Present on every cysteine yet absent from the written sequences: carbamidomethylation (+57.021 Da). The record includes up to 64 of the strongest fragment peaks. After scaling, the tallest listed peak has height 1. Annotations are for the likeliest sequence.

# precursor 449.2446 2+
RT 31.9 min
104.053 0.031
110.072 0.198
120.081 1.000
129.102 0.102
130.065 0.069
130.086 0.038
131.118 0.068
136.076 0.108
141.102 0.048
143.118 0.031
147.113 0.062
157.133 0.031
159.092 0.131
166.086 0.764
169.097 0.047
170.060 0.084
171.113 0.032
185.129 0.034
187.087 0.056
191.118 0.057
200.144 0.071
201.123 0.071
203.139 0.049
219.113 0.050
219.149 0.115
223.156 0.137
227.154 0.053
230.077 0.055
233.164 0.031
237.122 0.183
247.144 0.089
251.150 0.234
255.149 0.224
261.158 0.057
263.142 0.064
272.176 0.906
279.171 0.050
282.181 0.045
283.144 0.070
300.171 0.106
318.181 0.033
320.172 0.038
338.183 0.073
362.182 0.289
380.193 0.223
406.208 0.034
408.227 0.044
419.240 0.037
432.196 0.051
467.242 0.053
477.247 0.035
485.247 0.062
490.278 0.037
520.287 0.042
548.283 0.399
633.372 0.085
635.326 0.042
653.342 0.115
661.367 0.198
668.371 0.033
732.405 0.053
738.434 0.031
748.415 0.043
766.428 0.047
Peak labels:
110.072 imm(H)
120.081 imm(F)
141.102 int(PA-28)
157.133 int(AL-28)
166.086 y1
169.097 int(PA)
185.129 int(AL)
219.113 y2-18
223.156 a2
237.122 y2
251.150 b2
282.181 int(PAL)
362.182 b3-18
380.193 b3
477.247 b4
520.287 a5
548.283 b5
633.372 a6
661.367 b6
732.405 b7
Best match: HIEPALAF
Estimated confidence: 0.99
PTMs: none; Chemical formula: C43H64N10O11; Precursor error: -1.1 ppm; Source protein: Acetyl-CoA carboxylase (ACC1, Q00955); Taxon: Saccharomyces cerevisiae; Measured neutral mass: 896.475 Da; Peptide ends: one end was not made by the enzyme; Residues the ladder does not order: H1-I2

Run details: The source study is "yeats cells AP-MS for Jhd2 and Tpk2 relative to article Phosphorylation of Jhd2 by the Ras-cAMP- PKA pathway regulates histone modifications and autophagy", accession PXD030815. In terms of species, the sample is from Saccharomyces cerevisiae. Recorded for this sample: material: affinity-purified protein complexes from cell lysate; medium: YPD rich medium; time: grown to OD600 1.0; extract: anti-FLAG or IgG bead affinity purification, on-bead trypsin digest. For digestion, trypsin was used. How were the spectra acquired? On Q Exactive HF, using HCD.